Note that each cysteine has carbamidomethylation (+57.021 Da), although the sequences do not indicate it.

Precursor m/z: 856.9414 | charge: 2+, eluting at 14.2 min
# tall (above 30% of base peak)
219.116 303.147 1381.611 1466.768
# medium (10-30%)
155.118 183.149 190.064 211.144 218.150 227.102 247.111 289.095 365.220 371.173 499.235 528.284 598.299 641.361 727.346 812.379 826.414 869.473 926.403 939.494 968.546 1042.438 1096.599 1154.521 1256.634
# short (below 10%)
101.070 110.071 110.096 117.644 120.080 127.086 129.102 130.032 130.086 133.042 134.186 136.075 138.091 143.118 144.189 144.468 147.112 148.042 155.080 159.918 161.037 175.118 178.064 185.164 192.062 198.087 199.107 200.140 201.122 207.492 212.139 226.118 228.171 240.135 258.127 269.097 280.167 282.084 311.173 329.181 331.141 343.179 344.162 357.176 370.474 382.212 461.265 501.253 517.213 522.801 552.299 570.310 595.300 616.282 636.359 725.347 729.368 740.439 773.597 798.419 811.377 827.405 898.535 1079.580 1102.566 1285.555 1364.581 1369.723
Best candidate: M[+15.9949]VPLCQVEVLYFAK
ID confidence: very high, 99%
Calculated monoisotopic mass: 1711.8677 Da | Precursor mass error: +0.3 ppm | Bonds covered: 12 of 13 | Residues whose order the peaks leave open: M1-V2
Ion assignments: immonium Q 101.070; immonium F 120.080; y1-H2O+ 129.102; y1-NH3+ 130.086; immonium C(cam) 133.042; immonium Y 136.075; y1+ 147.112; y2-H2O+ 200.140; y2-NH3+ 201.122; y2+ 218.150; a2+ 219.116; b2+ 247.111; b3-CH4SO+ 280.167; b3+ 344.162; int(QVE) 357.176; y3+ 365.220; int(PLC) 371.173; int(PLCQ) 499.235; y4+ 528.284; int(PLCQV) 598.299; y5+ 641.361; int(PLCQVE) 727.346; y6+ 740.439; y7+ 869.473; y8+ 968.546; y9-NH3+ 1079.580; y9+ 1096.599; y10+ 1256.634; y11+ 1369.723; y12+ 1466.768

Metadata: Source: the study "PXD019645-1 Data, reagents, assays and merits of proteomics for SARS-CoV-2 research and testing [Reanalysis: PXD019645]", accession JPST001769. Digest: trypsin. Recorded on Orbitrap Fusion Lumos.